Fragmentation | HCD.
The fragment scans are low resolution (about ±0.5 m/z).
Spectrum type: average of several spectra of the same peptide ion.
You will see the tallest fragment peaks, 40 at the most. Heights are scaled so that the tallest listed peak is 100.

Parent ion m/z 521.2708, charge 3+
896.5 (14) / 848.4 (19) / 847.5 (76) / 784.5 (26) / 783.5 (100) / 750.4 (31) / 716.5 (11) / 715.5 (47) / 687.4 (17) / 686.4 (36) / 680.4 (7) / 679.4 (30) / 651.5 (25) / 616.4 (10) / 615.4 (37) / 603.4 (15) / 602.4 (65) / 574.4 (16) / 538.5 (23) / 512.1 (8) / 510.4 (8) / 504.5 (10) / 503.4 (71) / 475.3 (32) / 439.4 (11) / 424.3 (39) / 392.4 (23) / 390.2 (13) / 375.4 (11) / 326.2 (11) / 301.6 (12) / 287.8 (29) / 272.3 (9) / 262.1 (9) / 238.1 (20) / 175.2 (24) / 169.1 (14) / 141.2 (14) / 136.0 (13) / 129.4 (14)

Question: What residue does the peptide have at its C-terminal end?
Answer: Residue: arginine (R).

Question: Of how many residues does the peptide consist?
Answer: Residues: 14.

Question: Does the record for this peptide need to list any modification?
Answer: Affirmative: oxidation on M4 and oxidation on M11.

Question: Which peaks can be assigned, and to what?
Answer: y(7) at 847.5, b(5) at 503.4, b(6) at 602.4, b(7) at 715.5, y(7)^2+ at 424.3, y(3) at 475.3, y(6) at 750.4, y(5) at 679.4, y(1) at 175.2, y(3)^2+ at 238.1, y(7) isotope at 848.4, a(6) at 574.4, b(6) isotope at 603.4, b(2)-17 at 169.1, Y immonium at 136.0, b(4) at 390.2, b(7) isotope at 716.5, b(5) isotope at 504.5, y(5) isotope at 680.4

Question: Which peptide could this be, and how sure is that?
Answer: KGGM(ox)IVLPAGM(ox)YHR
Reliability: firm, 99%

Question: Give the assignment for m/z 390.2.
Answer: The annotation at m/z 390.2 is b(4), which stands for the first 4 residues (KGGM), charge 1+.

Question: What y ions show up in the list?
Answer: y1, y3, y5, y6 and y7.

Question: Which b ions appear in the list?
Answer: b4, b5, b6 and b7.